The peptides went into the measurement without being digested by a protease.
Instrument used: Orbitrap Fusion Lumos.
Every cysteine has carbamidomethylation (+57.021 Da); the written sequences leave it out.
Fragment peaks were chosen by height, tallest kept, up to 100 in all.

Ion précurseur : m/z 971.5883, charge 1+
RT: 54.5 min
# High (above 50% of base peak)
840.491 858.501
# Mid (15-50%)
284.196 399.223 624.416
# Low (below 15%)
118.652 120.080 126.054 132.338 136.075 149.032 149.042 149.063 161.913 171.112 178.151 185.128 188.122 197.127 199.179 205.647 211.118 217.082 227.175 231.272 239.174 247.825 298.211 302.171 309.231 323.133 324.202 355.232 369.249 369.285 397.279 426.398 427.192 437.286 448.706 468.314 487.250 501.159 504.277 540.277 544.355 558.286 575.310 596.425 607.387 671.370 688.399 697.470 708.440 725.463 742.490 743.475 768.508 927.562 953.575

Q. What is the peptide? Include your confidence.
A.
#1 VAIIARTDL (0.99)

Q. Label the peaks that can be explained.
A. b2 171.112, b3 284.196, internal AII 298.211, internal AIIA 369.249, a4 369.285, b4 397.279, b5 468.314, y4-NH3 487.250, y4 504.277, y5-NH3 558.286, y5 575.310, a6 596.425, b6-NH3 607.387, b6 624.416, y6-NH3 671.370, y6 688.399, a7 697.470, b7-NH3 708.440, b7 725.463, b8 840.491, precursor-H2O 953.575

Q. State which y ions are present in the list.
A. y4, y5 and y6.

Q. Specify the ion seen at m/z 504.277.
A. For m/z 504.277, the assignment is y4: the last 4 residues (RTDL), charge 1+.